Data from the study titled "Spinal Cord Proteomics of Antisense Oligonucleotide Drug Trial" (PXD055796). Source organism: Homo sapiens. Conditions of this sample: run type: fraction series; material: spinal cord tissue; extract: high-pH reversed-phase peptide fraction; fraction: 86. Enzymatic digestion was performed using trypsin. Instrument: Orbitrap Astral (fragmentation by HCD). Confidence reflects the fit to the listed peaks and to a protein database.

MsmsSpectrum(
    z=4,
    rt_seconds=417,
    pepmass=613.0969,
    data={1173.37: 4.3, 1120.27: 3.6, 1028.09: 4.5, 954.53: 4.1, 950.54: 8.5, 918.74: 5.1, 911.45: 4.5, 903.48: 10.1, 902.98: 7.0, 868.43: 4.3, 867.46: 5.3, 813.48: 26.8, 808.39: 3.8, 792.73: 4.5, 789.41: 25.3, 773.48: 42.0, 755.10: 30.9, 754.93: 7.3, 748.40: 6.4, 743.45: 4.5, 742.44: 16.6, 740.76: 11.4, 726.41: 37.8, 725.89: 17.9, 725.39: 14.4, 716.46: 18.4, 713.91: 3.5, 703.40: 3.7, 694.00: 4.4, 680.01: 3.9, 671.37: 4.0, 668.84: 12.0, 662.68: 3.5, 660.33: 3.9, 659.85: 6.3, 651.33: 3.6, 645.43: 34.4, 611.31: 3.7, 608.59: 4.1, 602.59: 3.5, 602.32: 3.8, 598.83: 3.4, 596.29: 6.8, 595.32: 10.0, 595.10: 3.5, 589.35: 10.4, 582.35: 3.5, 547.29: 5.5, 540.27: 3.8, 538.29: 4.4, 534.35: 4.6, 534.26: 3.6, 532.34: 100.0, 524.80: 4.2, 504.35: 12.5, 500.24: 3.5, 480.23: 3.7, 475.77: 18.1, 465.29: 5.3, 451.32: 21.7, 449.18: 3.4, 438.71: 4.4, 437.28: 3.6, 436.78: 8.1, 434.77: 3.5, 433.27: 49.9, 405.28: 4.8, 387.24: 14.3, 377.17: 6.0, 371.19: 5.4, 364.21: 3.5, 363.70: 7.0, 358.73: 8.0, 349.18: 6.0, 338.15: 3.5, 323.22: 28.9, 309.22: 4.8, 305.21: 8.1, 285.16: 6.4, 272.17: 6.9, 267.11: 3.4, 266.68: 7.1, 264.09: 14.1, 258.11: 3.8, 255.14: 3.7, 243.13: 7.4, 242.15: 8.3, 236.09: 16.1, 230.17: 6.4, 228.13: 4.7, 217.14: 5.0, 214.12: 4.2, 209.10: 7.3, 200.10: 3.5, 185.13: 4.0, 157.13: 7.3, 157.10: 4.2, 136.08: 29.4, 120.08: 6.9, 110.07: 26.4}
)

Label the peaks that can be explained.
532.34 → b2
433.27 → b1
773.48 → b5
645.43 → b3
136.08 → immonium Y
813.48 → y4
110.07 → immonium H
789.41 → y11²⁺
451.32 → y1
716.46 → b4
475.77 → y5²⁺
725.89 → y9²⁺ M+1
742.44 → y3
725.39 → y9²⁺
504.35 → a2
668.84 → y8²⁺
903.48 → y14²⁺ M+1
595.32 → y7-H2O²⁺
950.54 → y5
242.15 → int. IAG
305.21 → whole tag
243.13 → int. LE
157.13 → int. IA-CO
209.10 → int. HA
902.98 → y14²⁺
285.16 → int. AGVG
659.85 → y8-H2O²⁺
371.19 → int. LEQ
867.46 → y13²⁺
405.28 → a1
228.13 → int. AGV
214.12 → int. GVG
157.10 → int. GV
608.59 → precursor-H2O⁴⁺
185.13 → int. IA
660.33 → y8-NH3²⁺
258.11 → int. EQ
602.32 → y14³⁺
500.24 → int. LEQE
200.10 → int. AQ
338.15 → int. EHA
267.11 → int. EH

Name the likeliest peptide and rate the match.
[TMTpro]-QVIAGVGALEQEHAQYK[TMTpro] [almost certain, 99%]

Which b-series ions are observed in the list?
b1, b2, b3, b4 and b5.

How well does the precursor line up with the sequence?
The deviation from the calculated m/z of 613.0978 is -1.5 ppm.

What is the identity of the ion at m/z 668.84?
At m/z 668.84 the ion is y8²⁺, which denotes the last 8 residues (EQEHAQYK), charge 2+.

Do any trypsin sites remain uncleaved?
The peptide contains none.